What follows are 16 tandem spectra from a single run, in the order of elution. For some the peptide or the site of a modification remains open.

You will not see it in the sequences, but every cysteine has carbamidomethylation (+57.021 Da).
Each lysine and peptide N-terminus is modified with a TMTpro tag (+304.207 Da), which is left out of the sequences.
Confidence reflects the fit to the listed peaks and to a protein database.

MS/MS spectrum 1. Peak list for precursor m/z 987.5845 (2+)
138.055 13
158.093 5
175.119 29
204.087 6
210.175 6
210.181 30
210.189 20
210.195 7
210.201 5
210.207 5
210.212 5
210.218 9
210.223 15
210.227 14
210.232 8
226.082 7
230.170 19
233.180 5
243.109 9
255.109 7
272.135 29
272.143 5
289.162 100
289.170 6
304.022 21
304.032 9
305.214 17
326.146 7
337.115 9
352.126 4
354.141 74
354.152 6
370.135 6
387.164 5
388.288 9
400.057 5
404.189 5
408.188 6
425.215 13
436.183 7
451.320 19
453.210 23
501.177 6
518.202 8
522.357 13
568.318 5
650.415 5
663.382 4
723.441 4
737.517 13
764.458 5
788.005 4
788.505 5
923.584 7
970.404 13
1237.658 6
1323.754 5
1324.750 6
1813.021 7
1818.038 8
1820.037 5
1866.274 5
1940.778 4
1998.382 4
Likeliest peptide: KGEGTQNQAK as its M+1 isotope (90%)
Share of listed intensity explained: 12%; Precursor neutral mass: 1973.154 Da (M+1 peak)
Marked peaks: [(451.32, "y(1)"), (305.21, "whole tag"), (737.52, "b(1)"), (522.36, "y(2)"), (923.58, "b(3)"), (1324.75, "b(7) isotope"), (764.46, "y(4)"), (650.42, "y(3)"), (1323.75, "b(7)")]

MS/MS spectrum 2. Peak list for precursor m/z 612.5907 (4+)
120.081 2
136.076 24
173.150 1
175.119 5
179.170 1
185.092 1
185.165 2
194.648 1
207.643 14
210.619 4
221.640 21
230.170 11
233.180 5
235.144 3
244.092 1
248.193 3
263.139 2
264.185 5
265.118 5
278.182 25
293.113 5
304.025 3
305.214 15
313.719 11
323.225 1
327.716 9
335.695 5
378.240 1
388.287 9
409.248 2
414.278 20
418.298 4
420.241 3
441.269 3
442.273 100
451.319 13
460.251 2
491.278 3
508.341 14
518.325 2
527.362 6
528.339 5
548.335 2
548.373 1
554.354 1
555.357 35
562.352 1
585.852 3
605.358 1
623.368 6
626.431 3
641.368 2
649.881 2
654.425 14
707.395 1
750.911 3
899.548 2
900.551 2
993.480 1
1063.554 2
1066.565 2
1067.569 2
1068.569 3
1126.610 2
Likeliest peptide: HLVYESDQDKDGK as its M+1 isotope (99%)
Share of listed intensity explained: 74%; Precursor neutral mass: 2446.334 Da (M+1 peak)
Marked peaks: [(442.27, "b(1)"), (555.36, "b(2)"), (278.18, "b(2) 2+"), (136.08, "immonium Y"), (221.64, "b(1) 2+"), (414.28, "a(1)"), (305.21, "whole tag"), (508.34, "y(2)"), (654.43, "b(3)"), (451.32, "y(1)"), (327.72, "b(3) 2+"), (623.37, "y(3)"), (527.36, "a(2)"), (265.12, "internal YE-CO"), (528.34, "y(4) 2+"), (293.11, "internal YE"), (235.14, "internal VY-CO"), (585.85, "y(5) 2+"), (750.91, "y(8) 2+"), (626.43, "a(3)"), (548.34, "internal DK"), (409.25, "b(4) 2+"), (263.14, "internal VY"), (641.37, "y(6)-NH3 2+"), (649.88, "y(6) 2+"), (605.36, "y(3)-H2O"), (244.09, "internal DQ"), (707.40, "y(7) 2+")]

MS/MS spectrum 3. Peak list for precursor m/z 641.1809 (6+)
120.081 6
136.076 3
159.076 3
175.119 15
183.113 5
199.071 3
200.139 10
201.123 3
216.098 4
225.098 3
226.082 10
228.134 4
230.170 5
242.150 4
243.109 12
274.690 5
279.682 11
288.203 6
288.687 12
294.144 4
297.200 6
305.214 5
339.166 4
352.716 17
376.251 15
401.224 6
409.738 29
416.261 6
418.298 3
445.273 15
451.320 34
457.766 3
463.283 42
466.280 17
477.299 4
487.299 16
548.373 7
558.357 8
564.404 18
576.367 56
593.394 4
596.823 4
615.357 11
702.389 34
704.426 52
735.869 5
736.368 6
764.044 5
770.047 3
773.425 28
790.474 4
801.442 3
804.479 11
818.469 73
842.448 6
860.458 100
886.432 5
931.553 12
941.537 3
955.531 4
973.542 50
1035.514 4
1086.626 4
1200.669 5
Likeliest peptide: TAVIDHHNYDVSDLGQHTLIVADTENLLK as its M+2 isotope (85%)
Share of listed intensity explained: 20%; Precursor neutral mass: 3841.042 Da (M+2 peak)
Marked peaks: [(576.37, "b(3)"), (451.32, "y(1)"), (564.40, "y(2)"), (804.48, "b(5)"), (558.36, "b(3)-H2O"), (548.37, "a(3)"), (736.37, "b(17) 3+"), (735.87, "b(10) 2+"), (886.43, "b(13) 2+"), (305.21, "whole tag"), (477.30, "b(2)"), (1035.51, "b(16) 2+"), (596.82, "b(8) 2+"), (941.54, "b(6)"), (770.05, "b(18) 3+"), (136.08, "immonium Y")]

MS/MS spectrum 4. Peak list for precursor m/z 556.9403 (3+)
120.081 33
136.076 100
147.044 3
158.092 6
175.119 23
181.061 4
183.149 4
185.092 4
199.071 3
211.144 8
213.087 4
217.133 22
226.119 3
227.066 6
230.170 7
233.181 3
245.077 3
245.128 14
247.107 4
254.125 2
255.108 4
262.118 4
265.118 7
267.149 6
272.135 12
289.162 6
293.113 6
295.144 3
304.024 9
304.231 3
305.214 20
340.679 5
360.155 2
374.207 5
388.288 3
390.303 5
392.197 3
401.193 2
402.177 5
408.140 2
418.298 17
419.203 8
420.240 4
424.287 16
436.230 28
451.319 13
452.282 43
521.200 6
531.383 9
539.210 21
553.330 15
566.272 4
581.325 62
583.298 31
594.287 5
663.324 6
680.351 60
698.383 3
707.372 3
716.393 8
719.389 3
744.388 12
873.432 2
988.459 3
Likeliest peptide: FEYEDPFFNR as its M+1 isotope (99%)
Share of listed intensity explained: 79%; Precursor neutral mass: 1667.799 Da (M+1 peak)
Marked peaks: [(136.08, "immonium Y"), (581.33, "b(2)"), (680.35, "y(5)"), (452.28, "b(1)"), (120.08, "immonium F"), (583.30, "y(4)"), (436.23, "y(3)"), (175.12, "y(1)"), (217.13, "internal PF-CO"), (305.21, "whole tag"), (424.29, "a(1)"), (553.33, "a(2)"), (245.13, "internal PF"), (744.39, "b(3)"), (272.14, "y(2)-NH3"), (716.39, "a(3)"), (419.20, "y(3)-NH3"), (265.12, "internal EY-CO"), (289.16, "y(2)"), (158.09, "y(1)-NH3"), (663.32, "y(5)-NH3"), (227.07, "internal ED-H2O"), (267.15, "internal FF-CO"), (293.11, "internal EY"), (340.68, "y(5) 2+"), (262.12, "internal FN"), (185.09, "internal DP-CO"), (213.09, "internal DP"), (566.27, "y(4)-NH3"), (295.14, "internal FF"), (392.20, "internal PFF"), (245.08, "internal ED"), (988.46, "b(5)"), (360.16, "internal DPF"), (873.43, "b(4)"), (408.14, "internal YED")]

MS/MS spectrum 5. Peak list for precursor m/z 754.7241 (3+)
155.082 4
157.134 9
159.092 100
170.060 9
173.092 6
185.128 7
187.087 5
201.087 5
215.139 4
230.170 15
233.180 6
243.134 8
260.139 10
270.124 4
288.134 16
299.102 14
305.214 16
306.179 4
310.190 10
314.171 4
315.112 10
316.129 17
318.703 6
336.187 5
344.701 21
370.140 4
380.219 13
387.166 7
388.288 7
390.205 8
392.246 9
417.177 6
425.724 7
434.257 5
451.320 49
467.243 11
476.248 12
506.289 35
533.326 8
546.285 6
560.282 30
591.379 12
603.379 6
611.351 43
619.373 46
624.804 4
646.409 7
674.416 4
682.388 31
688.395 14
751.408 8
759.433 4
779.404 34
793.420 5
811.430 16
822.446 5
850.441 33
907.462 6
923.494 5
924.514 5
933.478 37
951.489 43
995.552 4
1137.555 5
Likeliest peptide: SNLCATWEALEACK as its M+1 isotope (99%)
Share of listed intensity explained: 71%; Precursor neutral mass: 2261.150 Da (M+1 peak)
Marked peaks: [(159.09, "immonium W"), (451.32, "y(1)"), (619.37, "b(3)"), (951.49, "b(6)"), (611.35, "y(2)"), (933.48, "b(6)-H2O"), (506.29, "b(2)"), (779.40, "b(4)"), (850.44, "b(5)"), (682.39, "y(3)"), (316.13, "internal WE"), (811.43, "y(4)"), (305.21, "whole tag"), (288.13, "internal TW"), (591.38, "a(3)"), (260.14, "internal TW-CO"), (157.13, "internal AL-CO"), (392.25, "b(1)"), (751.41, "a(4)"), (243.13, "internal LE"), (185.13, "internal AL"), (387.17, "internal WEA"), (173.09, "internal AT"), (417.18, "internal TWE"), (822.45, "a(5)"), (201.09, "internal EA"), (923.49, "a(6)"), (924.51, "y(5)"), (793.42, "y(4)-H2O"), (155.08, "internal AT-H2O"), (270.12, "internal TW-H2O"), (215.14, "internal LE-CO"), (314.17, "internal EAL"), (306.18, "y(2) 2+"), (995.55, "y(6)")]

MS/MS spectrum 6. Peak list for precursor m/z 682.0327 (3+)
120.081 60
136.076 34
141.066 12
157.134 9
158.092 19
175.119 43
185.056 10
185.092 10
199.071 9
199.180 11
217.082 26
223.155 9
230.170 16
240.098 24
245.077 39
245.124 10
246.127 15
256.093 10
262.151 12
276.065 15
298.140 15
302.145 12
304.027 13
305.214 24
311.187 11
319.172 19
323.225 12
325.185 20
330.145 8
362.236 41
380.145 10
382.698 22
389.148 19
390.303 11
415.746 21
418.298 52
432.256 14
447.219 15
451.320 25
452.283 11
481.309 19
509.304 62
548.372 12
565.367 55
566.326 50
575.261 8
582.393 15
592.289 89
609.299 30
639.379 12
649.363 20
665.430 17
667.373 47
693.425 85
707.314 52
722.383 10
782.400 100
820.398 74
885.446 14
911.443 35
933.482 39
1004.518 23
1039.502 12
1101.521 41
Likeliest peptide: LFQHISEYLPSYSR (99%)
Share of listed intensity explained: 32%; Precursor neutral mass: 2043.076 Da
Marked peaks: [(693.43, "b(3)"), (120.08, "immonium F"), (565.37, "b(2)"), (418.30, "b(1)"), (175.12, "y(1)"), (1101.52, "y(9)"), (136.08, "immonium Y"), (609.30, "y(5)"), (305.21, "whole tag"), (415.75, "b(4) 2+"), (158.09, "y(1)-NH3"), (665.43, "a(3)"), (885.45, "y(7)"), (262.15, "y(2)"), (390.30, "a(1)"), (380.15, "internal SEY"), (722.38, "y(6)"), (245.12, "y(2)-NH3")]

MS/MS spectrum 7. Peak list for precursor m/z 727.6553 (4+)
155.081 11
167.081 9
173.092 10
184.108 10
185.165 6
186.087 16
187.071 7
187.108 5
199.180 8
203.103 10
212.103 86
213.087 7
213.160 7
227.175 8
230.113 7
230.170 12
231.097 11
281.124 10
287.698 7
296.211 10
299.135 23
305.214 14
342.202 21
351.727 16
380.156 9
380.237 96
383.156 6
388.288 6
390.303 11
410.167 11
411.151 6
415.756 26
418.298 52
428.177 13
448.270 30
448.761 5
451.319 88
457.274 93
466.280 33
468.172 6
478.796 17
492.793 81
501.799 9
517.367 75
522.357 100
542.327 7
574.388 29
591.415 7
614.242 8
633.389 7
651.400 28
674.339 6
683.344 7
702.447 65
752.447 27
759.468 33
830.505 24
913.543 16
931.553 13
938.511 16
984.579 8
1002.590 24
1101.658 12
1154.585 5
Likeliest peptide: LVGQGATAVLLDVPNSEGETEAK as its M+1 isotope (99%)
Share of listed intensity explained: 65%; Precursor neutral mass: 2906.592 Da (M+1 peak)
Marked peaks: [(522.36, "y(2)"), (451.32, "y(1)"), (212.10, "internal PN"), (517.37, "b(2)"), (702.45, "b(4)"), (418.30, "b(1)"), (759.47, "b(5)"), (574.39, "b(3)"), (651.40, "y(3)"), (752.45, "y(4)"), (830.51, "b(6)"), (1002.59, "b(8)"), (299.14, "internal PNS"), (342.20, "internal LLD"), (913.54, "b(7)-H2O"), (938.51, "y(6)"), (186.09, "internal GQ"), (305.21, "whole tag"), (931.55, "b(7)"), (428.18, "internal PNSE"), (1101.66, "b(9)"), (231.10, "internal ET"), (155.08, "internal AT-H2O"), (390.30, "a(1)"), (173.09, "internal AT"), (281.12, "internal PNS-H2O"), (203.10, "internal ET-CO"), (184.11, "internal PN-CO"), (984.58, "b(8)-H2O"), (199.18, "internal LL-CO"), (227.18, "internal LL"), (614.24, "internal PNSEGE"), (633.39, "y(3)-H2O"), (187.07, "internal EG"), (230.11, "internal GAT"), (683.34, "y(10) 2+"), (213.09, "internal ET-H2O"), (213.16, "internal VL"), (674.34, "y(10)-H2O 2+"), (185.17, "internal VL-CO"), (1154.59, "y(8)")]

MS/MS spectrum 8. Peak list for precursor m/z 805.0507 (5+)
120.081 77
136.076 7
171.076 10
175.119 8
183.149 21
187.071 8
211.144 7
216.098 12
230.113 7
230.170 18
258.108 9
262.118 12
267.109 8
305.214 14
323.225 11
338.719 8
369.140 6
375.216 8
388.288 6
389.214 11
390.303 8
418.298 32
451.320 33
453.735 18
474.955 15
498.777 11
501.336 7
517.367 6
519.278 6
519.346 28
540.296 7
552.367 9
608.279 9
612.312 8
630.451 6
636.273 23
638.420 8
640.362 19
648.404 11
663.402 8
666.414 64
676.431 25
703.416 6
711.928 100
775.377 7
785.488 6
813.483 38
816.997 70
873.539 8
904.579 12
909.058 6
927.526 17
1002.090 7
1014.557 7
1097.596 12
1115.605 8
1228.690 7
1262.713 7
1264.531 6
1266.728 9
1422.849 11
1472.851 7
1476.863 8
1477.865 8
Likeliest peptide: LTFFNSTLNTSGLSTQGEALPIPGAHRPGVVTK as its M+2 isotope (95%)
Share of listed intensity explained: 71%; Precursor neutral mass: 4020.217 Da (M+2 peak)
Marked peaks: [(711.93, "y(11) 2+"), (120.08, "immonium F"), (817.00, "y(13) 2+"), (666.41, "b(3)"), (813.48, "b(4)"), (451.32, "y(1)"), (418.30, "b(1)"), (519.35, "b(2)"), (183.15, "internal LP-CO"), (927.53, "b(5)"), (474.96, "y(11) 3+"), (305.21, "whole tag"), (216.10, "internal NT"), (904.58, "y(6)"), (262.12, "internal FN"), (1097.60, "b(7)-H2O"), (1422.85, "y(11)"), (648.40, "b(3)-H2O"), (258.11, "internal GEA"), (552.37, "y(2)"), (663.40, "y(10) 2+"), (1115.61, "b(7)"), (390.30, "a(1)"), (187.07, "internal GE"), (638.42, "a(3)"), (873.54, "y(14) 2+"), (211.14, "internal LP"), (1002.09, "y(17) 2+"), (230.11, "internal TQ"), (1014.56, "b(6)"), (1228.69, "b(8)"), (501.34, "b(2)-H2O"), (519.28, "internal PGAHR"), (703.42, "y(11)-NH3 2+"), (785.49, "a(4)"), (909.06, "y(15) 2+")]

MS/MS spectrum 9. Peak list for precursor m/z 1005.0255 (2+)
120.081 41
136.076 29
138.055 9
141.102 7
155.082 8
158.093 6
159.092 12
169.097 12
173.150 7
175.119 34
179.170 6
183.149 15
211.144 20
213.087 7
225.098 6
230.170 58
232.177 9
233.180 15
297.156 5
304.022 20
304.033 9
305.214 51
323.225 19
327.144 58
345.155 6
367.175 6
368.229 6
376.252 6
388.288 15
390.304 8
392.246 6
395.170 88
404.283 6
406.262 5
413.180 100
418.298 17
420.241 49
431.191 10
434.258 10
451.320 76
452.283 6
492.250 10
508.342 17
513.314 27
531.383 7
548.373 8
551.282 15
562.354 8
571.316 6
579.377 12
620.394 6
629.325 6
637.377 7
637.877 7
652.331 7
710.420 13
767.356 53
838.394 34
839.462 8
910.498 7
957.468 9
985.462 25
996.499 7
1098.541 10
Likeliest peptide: DMTDAFLAEMQK as its M+1 isotope (99%)
Share of listed intensity explained: 36%; Precursor neutral mass: 2008.036 Da (M+1 peak)
Marked peaks: [(451.32, "y(1)"), (767.36, "b(4)"), (305.21, "whole tag"), (420.24, "b(1)"), (120.08, "immonium F"), (838.39, "b(5)"), (985.46, "b(6)"), (551.28, "b(2)"), (710.42, "y(3)"), (579.38, "y(2)"), (1098.54, "b(7)"), (957.47, "a(6)"), (839.46, "y(4)"), (562.35, "y(2)-NH3"), (910.50, "y(5)"), (652.33, "b(3)"), (392.25, "a(1)")]

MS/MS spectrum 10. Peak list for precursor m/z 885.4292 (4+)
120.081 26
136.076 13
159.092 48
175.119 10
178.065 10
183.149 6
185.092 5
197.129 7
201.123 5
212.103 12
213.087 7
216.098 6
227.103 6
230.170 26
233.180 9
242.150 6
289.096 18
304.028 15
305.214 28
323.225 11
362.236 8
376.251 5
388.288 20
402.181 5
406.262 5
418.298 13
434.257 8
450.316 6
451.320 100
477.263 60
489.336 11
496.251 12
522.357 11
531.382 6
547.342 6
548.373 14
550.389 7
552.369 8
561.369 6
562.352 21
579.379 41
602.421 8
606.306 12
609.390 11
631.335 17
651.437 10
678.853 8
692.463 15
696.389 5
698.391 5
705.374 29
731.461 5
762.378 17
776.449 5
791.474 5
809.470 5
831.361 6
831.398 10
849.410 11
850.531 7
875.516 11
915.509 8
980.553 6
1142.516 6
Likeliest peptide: GDPGMSWNDINCEHLNNWICQIQK as its M+1 isotope (75%)
Precursor neutral mass: 3537.688 Da (M+1 peak)
Marked peaks: [(451.32, "y(1)"), (477.26, "b(2)"), (159.09, "immonium W"), (579.38, "y(2)"), (305.21, "whole tag"), (562.35, "y(2)-NH3"), (289.10, "internal CQ"), (631.34, "b(4)"), (762.38, "b(5)"), (692.46, "y(3)"), (849.41, "b(6)"), (831.40, "b(6)-H2O"), (362.24, "b(1)"), (213.09, "internal DP"), (980.55, "y(5)"), (561.37, "y(2)-H2O"), (242.15, "internal QI"), (185.09, "internal DP-CO"), (402.18, "internal ICQ")]

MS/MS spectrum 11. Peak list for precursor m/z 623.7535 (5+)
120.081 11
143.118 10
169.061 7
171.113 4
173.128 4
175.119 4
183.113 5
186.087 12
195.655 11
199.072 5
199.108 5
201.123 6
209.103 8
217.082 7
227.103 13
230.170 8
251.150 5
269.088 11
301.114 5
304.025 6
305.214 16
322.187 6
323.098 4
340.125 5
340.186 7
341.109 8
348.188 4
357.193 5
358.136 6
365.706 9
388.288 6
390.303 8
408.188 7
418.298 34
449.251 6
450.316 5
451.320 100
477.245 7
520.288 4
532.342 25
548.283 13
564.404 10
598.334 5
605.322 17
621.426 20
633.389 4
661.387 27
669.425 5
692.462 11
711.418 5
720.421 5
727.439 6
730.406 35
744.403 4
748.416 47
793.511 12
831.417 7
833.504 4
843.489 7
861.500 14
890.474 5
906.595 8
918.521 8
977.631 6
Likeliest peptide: INESIGQGDLSELPELHALTAGLK as its M+1 isotope (99%)
Share of listed intensity explained: 76%; Precursor neutral mass: 3113.731 Da (M+1 peak)
Marked peaks: [(451.32, "y(1)"), (748.42, "b(4)"), (730.41, "b(4)-H2O"), (418.30, "b(1)"), (661.39, "b(3)"), (532.34, "b(2)"), (621.43, "y(3)"), (305.21, "whole tag"), (861.50, "b(5)"), (548.28, "internal PELHA"), (227.10, "internal PE"), (186.09, "internal GQ"), (793.51, "y(5)"), (692.46, "y(4)"), (143.12, "internal IG-CO"), (564.40, "y(2)"), (209.10, "internal HA"), (906.60, "y(6)"), (918.52, "b(6)"), (390.30, "a(1)"), (217.08, "internal ES"), (340.19, "internal ELP"), (477.25, "internal PELH"), (843.49, "b(5)-H2O"), (322.19, "internal LHA"), (358.14, "internal GQGD"), (977.63, "y(7)"), (201.12, "internal SI"), (727.44, "y(11) 2+"), (251.15, "internal LH"), (720.42, "a(4)"), (301.11, "internal QGD"), (183.11, "internal SI-H2O"), (199.07, "internal ES-H2O"), (199.11, "internal PE-CO"), (833.50, "a(5)"), (633.39, "a(3)"), (171.11, "internal IG"), (173.13, "internal SI-CO")]

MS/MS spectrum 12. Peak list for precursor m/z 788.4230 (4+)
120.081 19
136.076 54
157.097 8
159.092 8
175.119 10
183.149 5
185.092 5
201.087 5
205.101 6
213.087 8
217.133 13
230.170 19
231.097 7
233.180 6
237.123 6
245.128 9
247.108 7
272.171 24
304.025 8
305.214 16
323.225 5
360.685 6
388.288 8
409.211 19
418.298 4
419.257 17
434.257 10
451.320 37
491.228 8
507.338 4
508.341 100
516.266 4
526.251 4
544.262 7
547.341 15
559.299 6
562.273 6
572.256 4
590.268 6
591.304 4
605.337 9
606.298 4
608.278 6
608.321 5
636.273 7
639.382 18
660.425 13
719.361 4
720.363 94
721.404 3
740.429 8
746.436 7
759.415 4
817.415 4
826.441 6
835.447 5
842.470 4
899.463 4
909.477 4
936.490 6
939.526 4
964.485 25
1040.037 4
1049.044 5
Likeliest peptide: NWDPFYTEILGRPTTLAETMGK as its M+2 isotope (90%)
Share of listed intensity explained: 61%; Precursor neutral mass: 3149.663 Da (M+2 peak)
Marked peaks: [(508.34, "y(2)"), (720.36, "b(3)"), (136.08, "immonium Y"), (451.32, "y(1)"), (964.49, "b(5)"), (120.08, "immonium F"), (639.38, "y(3)"), (419.26, "b(1)"), (305.21, "whole tag"), (217.13, "internal PF-CO"), (245.13, "internal PF"), (605.34, "b(2)"), (159.09, "immonium W"), (740.43, "y(4)"), (213.09, "internal DP"), (231.10, "internal TE"), (936.49, "a(5)"), (185.09, "internal DP-CO"), (201.09, "internal AE"), (817.42, "b(4)"), (1040.04, "b(15)-NH3 2+")]

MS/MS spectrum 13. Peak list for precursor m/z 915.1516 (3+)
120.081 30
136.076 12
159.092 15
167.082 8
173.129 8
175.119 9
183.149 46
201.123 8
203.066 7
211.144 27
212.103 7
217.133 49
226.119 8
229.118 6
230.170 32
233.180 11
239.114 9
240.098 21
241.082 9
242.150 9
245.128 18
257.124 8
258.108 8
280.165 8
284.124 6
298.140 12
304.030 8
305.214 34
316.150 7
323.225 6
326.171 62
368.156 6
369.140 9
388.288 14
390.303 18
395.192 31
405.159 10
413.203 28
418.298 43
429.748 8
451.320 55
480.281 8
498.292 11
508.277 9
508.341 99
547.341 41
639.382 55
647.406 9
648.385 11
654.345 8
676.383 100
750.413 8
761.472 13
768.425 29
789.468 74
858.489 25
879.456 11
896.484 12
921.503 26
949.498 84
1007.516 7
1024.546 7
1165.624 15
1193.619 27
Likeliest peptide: LEELCPFPLDSLQQEMGK as its M+1 isotope (99%)
Share of listed intensity explained: 80%; Precursor neutral mass: 2742.433 Da (M+1 peak)
Marked peaks: [(676.38, "b(3)"), (508.34, "y(2)"), (949.50, "b(5)"), (789.47, "b(4)"), (326.17, "internal PLD"), (639.38, "y(3)"), (451.32, "y(1)"), (217.13, "internal PF-CO"), (183.15, "internal PL-CO"), (418.30, "b(1)"), (547.34, "b(2)"), (305.21, "whole tag"), (120.08, "immonium F"), (768.43, "y(4)"), (413.20, "internal PLDS"), (1193.62, "b(7)"), (211.14, "internal PL"), (921.50, "a(5)"), (240.10, "internal QE-H2O"), (245.13, "internal PF"), (390.30, "a(1)"), (1165.62, "a(7)"), (761.47, "a(4)"), (896.48, "y(5)"), (298.14, "internal LDS-H2O"), (879.46, "y(5)-NH3"), (648.39, "a(3)"), (405.16, "internal CPF"), (242.15, "internal LQ"), (173.13, "internal SL-CO"), (201.12, "internal SL"), (750.41, "y(4)-H2O"), (257.12, "internal QQ"), (654.35, "internal PLDSLQ"), (258.11, "internal QE"), (203.07, "internal DS"), (316.15, "internal LDS"), (1007.52, "y(6)-NH3"), (1024.55, "y(6)"), (229.12, "internal LD")]

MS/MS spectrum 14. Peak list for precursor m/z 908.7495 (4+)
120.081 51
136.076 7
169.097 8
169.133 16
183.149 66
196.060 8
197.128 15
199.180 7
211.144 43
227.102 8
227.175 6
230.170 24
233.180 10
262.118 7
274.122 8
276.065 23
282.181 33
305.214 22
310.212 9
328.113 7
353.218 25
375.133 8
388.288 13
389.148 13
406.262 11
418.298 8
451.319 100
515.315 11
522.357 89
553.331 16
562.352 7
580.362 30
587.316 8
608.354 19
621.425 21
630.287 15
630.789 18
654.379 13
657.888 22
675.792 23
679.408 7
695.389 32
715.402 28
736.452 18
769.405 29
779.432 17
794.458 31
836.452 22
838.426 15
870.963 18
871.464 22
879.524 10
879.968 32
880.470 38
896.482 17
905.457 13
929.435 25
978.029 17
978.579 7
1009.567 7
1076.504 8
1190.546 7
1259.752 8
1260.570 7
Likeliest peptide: YKEWVDQNSPVLLDDPILCDVAK as its M+2 isotope (99%)
Share of listed intensity explained: 44%; Precursor neutral mass: 3630.969 Da (M+2 peak)
Marked peaks: [(451.32, "y(1)"), (522.36, "y(2)"), (880.47, "b(9) 2+ isotope"), (879.97, "b(9) 2+"), (715.40, "b(6) 2+"), (871.46, "b(9)-H2O 2+ isotope"), (305.21, "whole tag"), (657.89, "b(5) 2+"), (836.45, "b(8) 2+"), (621.43, "y(3)"), (608.35, "b(4) 2+"), (736.45, "y(4)"), (870.96, "b(9)-H2O 2+"), (896.48, "y(5)"), (978.03, "b(11) 2+"), (779.43, "b(7) 2+"), (389.15, "internal LCD"), (515.32, "b(3) 2+"), (310.21, "internal PVL"), (375.13, "internal CDV"), (1009.57, "y(6)"), (328.11, "internal DDP"), (136.08, "immonium Y")]

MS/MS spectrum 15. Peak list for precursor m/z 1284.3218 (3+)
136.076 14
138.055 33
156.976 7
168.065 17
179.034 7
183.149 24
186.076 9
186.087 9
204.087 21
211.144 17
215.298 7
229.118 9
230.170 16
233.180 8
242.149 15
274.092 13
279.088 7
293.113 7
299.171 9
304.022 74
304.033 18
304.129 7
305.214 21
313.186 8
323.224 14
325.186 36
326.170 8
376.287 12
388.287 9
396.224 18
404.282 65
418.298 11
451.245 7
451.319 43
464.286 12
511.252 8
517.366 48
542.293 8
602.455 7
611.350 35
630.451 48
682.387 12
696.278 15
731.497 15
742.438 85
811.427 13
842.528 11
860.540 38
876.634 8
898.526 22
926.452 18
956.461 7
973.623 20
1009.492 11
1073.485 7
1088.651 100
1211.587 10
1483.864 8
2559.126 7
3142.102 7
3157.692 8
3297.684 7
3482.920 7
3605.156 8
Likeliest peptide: VIITEIDPINALQAAMEGYEVTTM[+15.9949]DEACK as its M+1 isotope (90%); or VIITEIDPINALQAAM[+15.9949]EGYEVTTMDEACK as its M+1 isotope (5%)
Positional isomers that this scan does not fully resolve.
Share of listed intensity explained: 59%; Precursor neutral mass: 3849.944 Da (M+1 peak)
Marked peaks, taking the likeliest candidate: [(1088.65, "b(7)"), (404.28, "b(1)"), (630.45, "b(3)"), (517.37, "b(2)"), (451.32, "y(1)"), (860.54, "b(5)"), (325.19, "internal PIN"), (611.35, "y(2)"), (183.15, "internal PI-CO"), (305.21, "whole tag"), (973.62, "b(6)"), (926.45, "y(5)"), (396.22, "internal PINA"), (211.14, "internal PI"), (731.50, "b(4)"), (242.15, "internal LQ"), (136.08, "immonium Y"), (811.43, "y(4)"), (376.29, "a(1)"), (682.39, "y(3)"), (842.53, "b(5)-H2O"), (1009.49, "y(6)-CH4SO"), (1211.59, "y(8)-CH4SO"), (299.17, "internal INA"), (186.09, "internal NA"), (229.12, "internal ID"), (1483.86, "b(11)"), (313.19, "internal ALQ"), (326.17, "internal IDP"), (1073.49, "y(6)"), (293.11, "internal YE"), (602.46, "a(3)")]

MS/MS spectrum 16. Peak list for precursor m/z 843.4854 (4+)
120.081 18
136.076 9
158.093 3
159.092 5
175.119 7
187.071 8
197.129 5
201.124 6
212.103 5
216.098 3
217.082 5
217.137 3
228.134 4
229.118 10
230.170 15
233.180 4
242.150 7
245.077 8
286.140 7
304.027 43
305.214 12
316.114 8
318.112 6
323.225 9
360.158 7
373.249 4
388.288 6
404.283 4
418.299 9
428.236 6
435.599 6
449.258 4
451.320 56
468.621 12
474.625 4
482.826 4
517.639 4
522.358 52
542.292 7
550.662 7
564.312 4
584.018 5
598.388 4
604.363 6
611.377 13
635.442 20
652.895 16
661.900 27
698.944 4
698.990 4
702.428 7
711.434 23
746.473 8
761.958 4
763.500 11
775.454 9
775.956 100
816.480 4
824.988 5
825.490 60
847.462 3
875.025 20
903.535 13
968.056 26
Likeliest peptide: LKNEGATVEVVGEMLDEAIQLAK as its M+1 isotope (99%)
Share of listed intensity explained: 69%; Precursor neutral mass: 3369.912 Da (M+1 peak)
Marked peaks: [(775.96, "b(9) 2+"), (825.49, "b(10) 2+"), (451.32, "y(1)"), (522.36, "y(2)"), (661.90, "b(7) 2+"), (968.06, "b(13) 2+"), (711.43, "b(8) 2+"), (875.03, "b(11) 2+"), (635.44, "y(3)"), (652.90, "y(9) 2+"), (611.38, "b(6) 2+"), (903.54, "b(12) 2+"), (305.21, "whole tag"), (763.50, "y(4)"), (229.12, "internal VE"), (418.30, "b(1)"), (316.11, "internal DEA"), (187.07, "internal EG"), (746.47, "y(4)-NH3"), (245.08, "internal DE"), (286.14, "internal VGE"), (702.43, "b(8)-H2O 2+"), (242.15, "internal IQ"), (360.16, "internal MLD"), (318.11, "internal GEM"), (201.12, "internal TV"), (217.08, "internal DE-CO"), (482.83, "b(3) 2+"), (816.48, "b(10)-H2O 2+")]

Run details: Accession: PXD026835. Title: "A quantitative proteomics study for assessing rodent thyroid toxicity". The sample was taken from Rattus norvegicus. Male Wistar rats were fed the direct thyroid toxicant propylthiouracil or the indirect toxicant phenytoin at two doses for 2 or 4 weeks, or 4 weeks plus 2 weeks recovery, with vehicle-diet controls, to study thyroid toxicity by multi-omics. Liver and thyroid proteomes were measured in TMTpro 16-plex mixes, each combining treatment groups, controls and a pooled reference. The runs here are the two fractions of one liver TMT mix. The protease here was trypsin. Precursors were fragmented using HCD; instrument: Q Exactive HF.